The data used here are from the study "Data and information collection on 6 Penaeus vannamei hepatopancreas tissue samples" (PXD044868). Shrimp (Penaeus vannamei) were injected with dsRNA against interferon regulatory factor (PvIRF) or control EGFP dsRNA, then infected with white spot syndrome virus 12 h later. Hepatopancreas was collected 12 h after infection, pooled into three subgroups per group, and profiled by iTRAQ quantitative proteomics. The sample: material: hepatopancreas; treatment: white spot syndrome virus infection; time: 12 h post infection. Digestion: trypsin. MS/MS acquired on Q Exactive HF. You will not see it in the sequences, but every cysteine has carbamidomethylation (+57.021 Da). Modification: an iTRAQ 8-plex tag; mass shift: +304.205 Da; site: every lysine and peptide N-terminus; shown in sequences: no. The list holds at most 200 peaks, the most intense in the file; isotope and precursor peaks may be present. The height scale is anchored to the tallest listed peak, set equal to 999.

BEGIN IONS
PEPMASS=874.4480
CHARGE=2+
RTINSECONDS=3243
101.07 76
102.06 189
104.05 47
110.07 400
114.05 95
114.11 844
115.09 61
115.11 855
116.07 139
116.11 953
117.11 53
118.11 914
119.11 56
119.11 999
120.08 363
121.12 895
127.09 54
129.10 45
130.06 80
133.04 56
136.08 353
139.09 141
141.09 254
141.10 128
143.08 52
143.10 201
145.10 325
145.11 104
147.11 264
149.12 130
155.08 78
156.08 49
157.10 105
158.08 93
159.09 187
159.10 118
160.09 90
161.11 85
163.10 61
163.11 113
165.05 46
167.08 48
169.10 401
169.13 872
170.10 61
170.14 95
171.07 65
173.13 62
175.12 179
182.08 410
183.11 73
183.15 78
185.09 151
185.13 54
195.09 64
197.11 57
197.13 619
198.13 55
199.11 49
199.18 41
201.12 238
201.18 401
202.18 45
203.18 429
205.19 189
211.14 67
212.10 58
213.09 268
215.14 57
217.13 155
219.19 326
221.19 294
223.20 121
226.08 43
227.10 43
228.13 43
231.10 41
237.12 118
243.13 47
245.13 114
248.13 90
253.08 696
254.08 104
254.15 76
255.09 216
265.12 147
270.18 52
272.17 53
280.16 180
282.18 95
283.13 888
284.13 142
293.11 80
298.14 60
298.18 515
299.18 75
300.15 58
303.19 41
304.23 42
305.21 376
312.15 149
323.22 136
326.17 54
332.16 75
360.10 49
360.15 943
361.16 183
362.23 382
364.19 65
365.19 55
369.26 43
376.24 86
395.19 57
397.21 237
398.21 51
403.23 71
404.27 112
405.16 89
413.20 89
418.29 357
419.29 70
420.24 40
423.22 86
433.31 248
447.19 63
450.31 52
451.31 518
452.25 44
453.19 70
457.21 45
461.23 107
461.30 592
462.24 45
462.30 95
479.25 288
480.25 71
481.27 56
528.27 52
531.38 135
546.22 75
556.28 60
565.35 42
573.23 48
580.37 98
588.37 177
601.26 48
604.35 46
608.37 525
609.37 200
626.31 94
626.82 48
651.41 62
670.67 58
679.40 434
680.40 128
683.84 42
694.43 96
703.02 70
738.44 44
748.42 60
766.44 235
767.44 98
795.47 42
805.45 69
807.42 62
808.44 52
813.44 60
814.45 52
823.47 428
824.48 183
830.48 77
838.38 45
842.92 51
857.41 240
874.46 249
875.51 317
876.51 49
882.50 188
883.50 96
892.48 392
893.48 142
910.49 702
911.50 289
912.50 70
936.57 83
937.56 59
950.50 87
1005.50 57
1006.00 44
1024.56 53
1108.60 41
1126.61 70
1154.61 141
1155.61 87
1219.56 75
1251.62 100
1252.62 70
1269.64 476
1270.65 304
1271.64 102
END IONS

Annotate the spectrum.
182.08 is y1 | 283.13 is y2 | 479.25 is y4 | 362.23 is b1 | 461.30 is b2 | 608.37 is b3 | 679.40 is b4 | 766.44 is b5 | 823.47 is b6 | 910.49 is b7 | 1154.61 is b9 | 1269.64 is b10 | 265.12 is y2-H2O | 364.19 is y3-H2O | 461.23 is y4-H2O | 805.45 is b6-H2O | 892.48 is b7-H2O | 1251.62 is b10-H2O | 433.31 is a2 | 580.37 is a3 | 738.44 is a5 | 882.50 is a7 | 1126.61 is a9 | 280.16 is PVT-H2O internal | 298.18 is PVT internal | 312.15 is DPV internal | 332.16 is SPF internal | 360.15 is PFD internal | 413.20 is DPVT internal | 447.19 is SPFD internal | 457.21 is PFDP internal | 556.28 is PFDPV internal | 136.08 is immonium Y | 114.11 is reporter ion | 115.11 is reporter ion | 116.11 is reporter ion | 117.11 is reporter ion | 118.11 is reporter ion | 119.11 is reporter ion | 119.11 is reporter ion | 121.12 is reporter ion | 284.13 is y2+i | 299.18 is PVT internal+i | 361.16 is PFD internal+i | 462.24 is y4-H2O+i | 462.30 is b2+i | 480.25 is y4+i | 609.37 is b3+i | 680.40 is b4+i | 767.44 is b5+i | 883.50 is a7+i | 893.48 is b7-H2O+i | 911.50 is b7+i | 912.50 is b7+2i | 1155.61 is b9+i | 1252.62 is b10-H2O+i | 1270.65 is b10+i | 1271.64 is b10+2i

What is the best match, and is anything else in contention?
  GVFASGSPFDPVTY: 99%

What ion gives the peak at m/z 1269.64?
mz=1269.64; ion=b10; description=the first 10 residues (GVFASGSPFD), charge 1+

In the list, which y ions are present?
y1, y2 and y4.

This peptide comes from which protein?
Malic enzyme (C7M84_009761, A0A423T5V2), residues 485 to 498.

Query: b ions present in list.
b1, b2, b3, b4, b5, b6, b7, b9 and b10.